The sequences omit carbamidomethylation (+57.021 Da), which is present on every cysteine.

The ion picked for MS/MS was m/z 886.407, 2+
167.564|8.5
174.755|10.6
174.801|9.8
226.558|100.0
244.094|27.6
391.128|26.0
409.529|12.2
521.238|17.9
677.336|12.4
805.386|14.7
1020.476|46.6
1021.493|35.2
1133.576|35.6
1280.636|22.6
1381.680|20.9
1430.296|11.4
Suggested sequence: DGAM[+15.9949]TFISQGARPNYQ
Certainty: near certain, 99%
Runners-up: -
Mods: oxidation on M4
Backbone bonds with an ion: 8 of 15
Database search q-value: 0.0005
Peptide ends: one end was not made by the enzyme
Identified fragments:
* 521.238 = y4
* 677.336 = y5
* 805.386 = y7
* 1020.476 = y9
* 1133.576 = y10
* 1280.636 = y11
* 1381.680 = y12
* 244.094 = b3
* 391.128 = b4

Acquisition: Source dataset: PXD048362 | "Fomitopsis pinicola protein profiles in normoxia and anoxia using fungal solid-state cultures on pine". Sample from Fomitopsis pinicola. Proteolysis was carried out with trypsin. Analysis was carried out on Orbitrap Exploris 480.